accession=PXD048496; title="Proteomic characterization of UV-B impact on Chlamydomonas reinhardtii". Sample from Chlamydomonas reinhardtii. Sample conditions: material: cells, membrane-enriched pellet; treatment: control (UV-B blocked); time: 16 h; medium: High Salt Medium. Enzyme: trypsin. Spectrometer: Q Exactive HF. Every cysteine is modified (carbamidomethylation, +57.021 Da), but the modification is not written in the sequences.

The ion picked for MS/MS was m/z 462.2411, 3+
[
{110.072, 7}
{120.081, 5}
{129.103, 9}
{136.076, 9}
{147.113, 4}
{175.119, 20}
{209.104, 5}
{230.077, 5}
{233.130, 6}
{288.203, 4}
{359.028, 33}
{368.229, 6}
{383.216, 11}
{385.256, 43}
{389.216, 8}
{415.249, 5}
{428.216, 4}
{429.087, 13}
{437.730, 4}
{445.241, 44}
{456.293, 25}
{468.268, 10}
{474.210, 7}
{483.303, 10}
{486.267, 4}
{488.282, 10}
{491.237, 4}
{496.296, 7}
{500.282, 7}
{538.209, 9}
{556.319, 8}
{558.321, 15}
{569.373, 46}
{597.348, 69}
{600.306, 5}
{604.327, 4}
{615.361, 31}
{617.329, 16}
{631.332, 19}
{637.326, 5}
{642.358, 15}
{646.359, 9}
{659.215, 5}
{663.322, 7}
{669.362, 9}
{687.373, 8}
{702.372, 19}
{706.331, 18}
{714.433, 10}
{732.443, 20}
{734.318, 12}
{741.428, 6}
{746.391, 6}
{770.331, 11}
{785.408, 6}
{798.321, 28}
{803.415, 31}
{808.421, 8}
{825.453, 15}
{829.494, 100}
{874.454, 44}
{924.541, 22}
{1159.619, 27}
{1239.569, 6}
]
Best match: EAM[Oxidation]AHPYLAPIR
ID confidence: 0.99
Not ruled out: none
Modifications: oxidation on M3
Elemental formula: C62H97N17O17S
Error: +3.3 ppm
Intensity explained: 32%
Bond coverage: 7 of 11
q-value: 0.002
Source protein: non-specific serine/threonine protein kinase (CHLRE_14g619166v5, A0A2K3CXV1)
Location: 290-301
What each peak is: y1 (175.119) | y2 (288.203) | y3 (385.256) | y4 (456.293) | y5 (569.373) | y6 (732.443) | y7 (829.494) | y7++ (415.249) | y3-NH3 (368.229) | b5-H2O (538.209) | b7-H2O (798.321) | Imm-H (110.072) | Imm-Y (136.076)